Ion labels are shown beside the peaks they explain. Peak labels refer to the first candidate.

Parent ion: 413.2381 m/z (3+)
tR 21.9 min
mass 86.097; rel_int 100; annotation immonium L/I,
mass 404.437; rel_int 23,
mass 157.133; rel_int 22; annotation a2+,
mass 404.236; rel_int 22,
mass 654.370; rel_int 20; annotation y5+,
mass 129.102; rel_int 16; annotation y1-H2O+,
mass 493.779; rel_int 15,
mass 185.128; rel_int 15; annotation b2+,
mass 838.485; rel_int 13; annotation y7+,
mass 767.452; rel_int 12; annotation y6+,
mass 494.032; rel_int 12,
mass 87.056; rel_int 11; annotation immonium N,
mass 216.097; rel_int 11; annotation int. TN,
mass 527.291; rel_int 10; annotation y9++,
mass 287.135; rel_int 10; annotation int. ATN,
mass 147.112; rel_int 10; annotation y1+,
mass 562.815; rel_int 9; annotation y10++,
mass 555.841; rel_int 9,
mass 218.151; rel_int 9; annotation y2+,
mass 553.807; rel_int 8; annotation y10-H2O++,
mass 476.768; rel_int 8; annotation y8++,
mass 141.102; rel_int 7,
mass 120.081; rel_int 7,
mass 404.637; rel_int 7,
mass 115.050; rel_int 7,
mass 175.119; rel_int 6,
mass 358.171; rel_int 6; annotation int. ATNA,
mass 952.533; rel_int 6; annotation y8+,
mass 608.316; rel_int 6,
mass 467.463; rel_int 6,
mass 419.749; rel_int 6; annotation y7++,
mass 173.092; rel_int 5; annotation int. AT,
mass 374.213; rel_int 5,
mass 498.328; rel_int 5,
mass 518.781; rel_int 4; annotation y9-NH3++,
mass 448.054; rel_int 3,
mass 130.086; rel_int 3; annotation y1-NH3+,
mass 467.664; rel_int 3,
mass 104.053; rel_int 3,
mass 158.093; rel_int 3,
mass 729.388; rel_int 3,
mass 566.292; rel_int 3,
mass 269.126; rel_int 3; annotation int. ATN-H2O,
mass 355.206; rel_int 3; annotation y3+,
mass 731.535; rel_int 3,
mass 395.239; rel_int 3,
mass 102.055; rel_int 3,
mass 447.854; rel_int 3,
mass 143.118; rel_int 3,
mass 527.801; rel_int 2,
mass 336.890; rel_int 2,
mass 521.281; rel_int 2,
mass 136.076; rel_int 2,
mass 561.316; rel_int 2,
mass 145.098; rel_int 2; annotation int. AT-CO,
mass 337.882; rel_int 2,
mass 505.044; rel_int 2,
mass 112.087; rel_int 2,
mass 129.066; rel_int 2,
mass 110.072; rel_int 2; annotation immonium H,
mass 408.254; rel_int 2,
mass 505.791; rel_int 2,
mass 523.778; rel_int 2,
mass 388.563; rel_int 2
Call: IATNALK(+114.04)GHAK
Chance of being right: 0.99
Modifications: a diglycine remnant of ubiquitin on K7
Chemical formula: C53H92N18O16
Monoisotopic mass: 1236.6939 Da
Bonds covered: 9 of 10
From protein: 2',5'-phosphodiesterase 12 (Pde12, Q3TIU4)
Taxon: Mus musculus
Precursor neutral mass: 1236.692 Da

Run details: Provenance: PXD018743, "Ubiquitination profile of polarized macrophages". The sample comes from Mus musculus. Enzyme used for proteolysis: trypsin. The peptide ions were fragmented by HCD; the mass spectrometer was Q Exactive.